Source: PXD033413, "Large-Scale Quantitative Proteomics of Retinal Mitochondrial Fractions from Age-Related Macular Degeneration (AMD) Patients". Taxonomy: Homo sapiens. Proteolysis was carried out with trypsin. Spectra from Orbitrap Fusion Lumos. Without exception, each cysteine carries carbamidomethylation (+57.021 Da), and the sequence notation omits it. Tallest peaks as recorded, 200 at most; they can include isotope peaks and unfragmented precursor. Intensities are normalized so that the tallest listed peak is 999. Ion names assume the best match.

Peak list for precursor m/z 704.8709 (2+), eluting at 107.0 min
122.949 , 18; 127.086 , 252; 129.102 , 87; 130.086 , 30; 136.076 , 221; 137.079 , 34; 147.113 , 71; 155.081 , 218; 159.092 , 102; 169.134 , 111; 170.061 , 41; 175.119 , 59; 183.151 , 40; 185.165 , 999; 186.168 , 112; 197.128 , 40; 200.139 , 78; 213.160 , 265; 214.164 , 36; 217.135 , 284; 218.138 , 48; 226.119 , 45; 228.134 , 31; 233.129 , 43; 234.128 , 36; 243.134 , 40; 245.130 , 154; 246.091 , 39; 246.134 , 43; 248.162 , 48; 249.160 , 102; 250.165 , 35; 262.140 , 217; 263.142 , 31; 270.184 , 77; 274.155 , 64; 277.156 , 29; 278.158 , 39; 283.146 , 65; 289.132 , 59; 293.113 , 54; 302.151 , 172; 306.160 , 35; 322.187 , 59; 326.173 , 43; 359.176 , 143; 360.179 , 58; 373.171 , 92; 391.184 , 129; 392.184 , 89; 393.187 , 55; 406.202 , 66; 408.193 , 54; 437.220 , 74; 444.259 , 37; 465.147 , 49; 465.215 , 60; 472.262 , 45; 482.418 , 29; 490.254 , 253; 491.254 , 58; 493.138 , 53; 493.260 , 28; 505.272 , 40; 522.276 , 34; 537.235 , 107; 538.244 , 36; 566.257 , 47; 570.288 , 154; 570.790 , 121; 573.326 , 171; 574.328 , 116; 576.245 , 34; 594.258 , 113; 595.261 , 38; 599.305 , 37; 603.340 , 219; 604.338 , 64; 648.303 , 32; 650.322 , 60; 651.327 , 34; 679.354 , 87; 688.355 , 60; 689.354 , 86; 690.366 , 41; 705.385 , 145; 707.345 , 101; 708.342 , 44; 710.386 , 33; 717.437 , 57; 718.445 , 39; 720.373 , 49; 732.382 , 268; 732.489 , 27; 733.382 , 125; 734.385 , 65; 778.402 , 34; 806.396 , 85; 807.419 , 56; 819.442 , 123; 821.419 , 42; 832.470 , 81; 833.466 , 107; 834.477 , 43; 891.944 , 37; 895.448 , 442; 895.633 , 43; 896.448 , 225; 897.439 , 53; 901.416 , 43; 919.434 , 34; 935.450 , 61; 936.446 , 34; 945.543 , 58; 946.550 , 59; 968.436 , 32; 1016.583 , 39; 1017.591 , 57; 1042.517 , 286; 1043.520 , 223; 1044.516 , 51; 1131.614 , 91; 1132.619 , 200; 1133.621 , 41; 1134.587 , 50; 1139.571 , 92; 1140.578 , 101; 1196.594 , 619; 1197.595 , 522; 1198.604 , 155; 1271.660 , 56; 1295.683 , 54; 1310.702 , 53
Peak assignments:
mz,ion
147.11,y1 +K
262.14,y2 +D
391.18,y3 +E
490.25,y4 +V
603.34,y5 +I
732.38,y6 +E
895.45,y7 +Y
1042.52,y8 +F
1139.57,y9 +P
570.29,y9++
1196.59,y10 +G
213.16,b2 +VI
270.18,b3 +G
129.10,y1-H2O
130.09,y1-NH3
373.17,y3-H2O
185.17,a2
127.09,internal-GP-CO
155.08,internal-GP
217.14,internal-PF-CO
243.13,internal-EI
245.13,internal-PF
293.11,internal-YE
302.15,internal-GPF
406.20,internal-YEI
408.19,internal-PFY
465.22,internal-GPFY
505.27,internal-YEIV
537.24,internal-PFYE
650.32,internal-PFYEI
136.08,immonium Y
137.08,immonium Y M+1
186.17,a2 M+1
214.16,b2 M+1
218.14,internal-PF-CO M+1
246.13,internal-PF M+1
263.14,y2 M+1
491.25,y4 M+1
570.79,y9++ M+1
604.34,y5 M+1
651.33,internal-PFYEI M+1
733.38,y6 M+1
734.39,y6 M+2
896.45,y7 M+1
1043.52,y8 M+1
1044.52,y8 M+2
1140.58,y9 M+1
1197.60,y10 M+1
1198.60,y10 M+2
Plausible peptides:
1) VIGPFYEIVEDK - confident, 99%
Molecular formula: C67H101N13O20; Share of listed intensity explained: 62%; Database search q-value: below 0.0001; Protein: Acyl-CoA-binding domain-containing protein 5 (ACBD5, Q5T8D3); Order not fixed by the main ion series: V1-I2